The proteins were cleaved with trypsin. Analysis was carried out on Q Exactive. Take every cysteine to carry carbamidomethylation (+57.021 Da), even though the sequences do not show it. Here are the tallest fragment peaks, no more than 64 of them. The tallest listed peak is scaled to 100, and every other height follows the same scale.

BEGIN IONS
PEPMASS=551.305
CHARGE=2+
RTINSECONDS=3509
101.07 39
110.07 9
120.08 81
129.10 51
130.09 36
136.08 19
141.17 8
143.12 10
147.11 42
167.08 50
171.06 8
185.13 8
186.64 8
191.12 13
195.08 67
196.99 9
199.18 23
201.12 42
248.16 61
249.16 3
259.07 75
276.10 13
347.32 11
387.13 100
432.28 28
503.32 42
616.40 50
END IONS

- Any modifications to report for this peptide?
  Yes, report cyclisation to pyroglutamate on the N-terminus and oxidation on M2.

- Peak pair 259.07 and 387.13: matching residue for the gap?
  The separation is 128.06, consistent with glutamine (Q) at residue mass 128.06.

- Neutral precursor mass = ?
  With 1.00728 as the proton mass, (m/z − 1.00728) × 2 = 1100.595 Da.

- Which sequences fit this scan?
  (-17.03)-QM(+15.99)QVLAALTK [99%]

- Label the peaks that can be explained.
  y1 (147.11) | y2 (248.16) | y4 (432.28) | y5 (503.32) | y6 (616.40) | b2 (259.07) | b3 (387.13) | y1-H2O (129.10) | y1-NH3 (130.09) | b2-CH4SO (195.08) | internal LA (185.13) | internal M(+15.99)Q (276.10) | Q immonium (101.07)

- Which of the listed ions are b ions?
  b2 and b3.

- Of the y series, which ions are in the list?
  y1, y2, y4, y5 and y6.

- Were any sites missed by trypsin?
  Zero.